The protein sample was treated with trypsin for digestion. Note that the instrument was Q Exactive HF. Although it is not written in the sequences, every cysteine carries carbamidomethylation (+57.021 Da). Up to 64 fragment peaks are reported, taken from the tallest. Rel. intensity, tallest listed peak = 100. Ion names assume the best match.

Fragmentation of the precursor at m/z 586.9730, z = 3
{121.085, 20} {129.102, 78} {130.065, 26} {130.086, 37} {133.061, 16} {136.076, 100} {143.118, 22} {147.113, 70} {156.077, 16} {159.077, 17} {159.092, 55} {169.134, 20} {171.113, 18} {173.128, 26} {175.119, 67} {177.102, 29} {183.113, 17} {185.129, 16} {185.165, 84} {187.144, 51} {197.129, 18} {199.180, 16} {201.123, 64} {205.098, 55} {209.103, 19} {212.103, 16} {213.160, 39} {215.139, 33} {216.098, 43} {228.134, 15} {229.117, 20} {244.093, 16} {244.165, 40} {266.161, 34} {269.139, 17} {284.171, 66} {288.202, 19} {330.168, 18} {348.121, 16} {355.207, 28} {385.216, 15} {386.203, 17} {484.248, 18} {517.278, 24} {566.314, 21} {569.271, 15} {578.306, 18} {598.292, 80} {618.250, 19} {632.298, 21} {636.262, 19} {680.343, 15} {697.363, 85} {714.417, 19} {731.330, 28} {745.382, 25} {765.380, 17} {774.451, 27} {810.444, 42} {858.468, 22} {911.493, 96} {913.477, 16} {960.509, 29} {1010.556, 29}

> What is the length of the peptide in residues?
Residues: 16.

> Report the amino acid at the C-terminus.
The residue is lysine (K).

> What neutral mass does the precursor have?
Neutral mass: 1757.897 Da; formula: (m/z − 1.00728) × 3.

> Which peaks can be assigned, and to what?
y(1) +K 147.113, y(2) +H 284.171, y(3) +A 355.207, y(4) +E 484.248, y(5) +N 598.292, y(6) +V 697.363, y(7) +L 810.444, y(8) +T 911.493, y(9) +V 1010.556, b(2) +FG 205.098, b(6) 636.262, y(1)-H2O 129.102, y(1)-NH3 130.086, y(2)-H2O 266.161, b(6)-H2O 618.250, b(7)-H2O 731.330, a(2) 177.102, TDL internal 330.168

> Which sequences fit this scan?
1. FGTNTDLVTLVNEAHK (prob. 99%)

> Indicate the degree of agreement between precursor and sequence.
Taking 586.9722 as the calculated m/z, the error equals +1.3 ppm.